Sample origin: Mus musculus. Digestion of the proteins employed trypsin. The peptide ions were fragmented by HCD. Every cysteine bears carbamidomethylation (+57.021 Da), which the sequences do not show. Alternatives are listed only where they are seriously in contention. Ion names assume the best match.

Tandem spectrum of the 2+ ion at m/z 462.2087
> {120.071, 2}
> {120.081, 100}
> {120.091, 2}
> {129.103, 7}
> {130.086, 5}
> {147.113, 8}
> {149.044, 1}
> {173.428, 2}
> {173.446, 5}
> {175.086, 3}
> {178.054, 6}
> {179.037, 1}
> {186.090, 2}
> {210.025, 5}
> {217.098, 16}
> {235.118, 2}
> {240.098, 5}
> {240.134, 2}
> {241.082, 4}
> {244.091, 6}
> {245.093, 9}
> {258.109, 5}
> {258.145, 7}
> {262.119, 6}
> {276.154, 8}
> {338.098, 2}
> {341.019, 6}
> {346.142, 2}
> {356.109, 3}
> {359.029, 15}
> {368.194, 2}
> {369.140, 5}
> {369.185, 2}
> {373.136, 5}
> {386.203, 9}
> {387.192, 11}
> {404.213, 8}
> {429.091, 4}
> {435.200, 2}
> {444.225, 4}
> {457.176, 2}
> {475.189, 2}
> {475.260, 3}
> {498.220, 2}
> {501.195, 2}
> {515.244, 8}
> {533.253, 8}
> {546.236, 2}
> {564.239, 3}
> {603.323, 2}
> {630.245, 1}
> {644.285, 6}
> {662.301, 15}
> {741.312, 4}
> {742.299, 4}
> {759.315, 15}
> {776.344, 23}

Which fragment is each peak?
immonium F (120.081), y1-H2O (129.103), y1-NH3 (130.086), y1 (147.113), internal EQ-H2O (240.098), internal NE (244.091), b2-NH3 (245.093), internal EQ (258.109), y2-H2O (258.145), b2 (262.119), y2 (276.154), internal NEE (373.136), y3-H2O (386.203), y3-NH3 (387.192), y3 (404.213), internal NEEQ (501.195), y4-H2O (515.244), y4 (533.253), b5-H2O (630.245), y5-H2O (644.285), y5 (662.301), y6-NH3 (759.315), y6 (776.344)

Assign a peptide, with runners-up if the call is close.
{"FNEEQEK": "99%"}

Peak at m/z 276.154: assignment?
The peak at m/z 276.154 is the ion y2, which here means the last 2 residues (EK), charge 1+.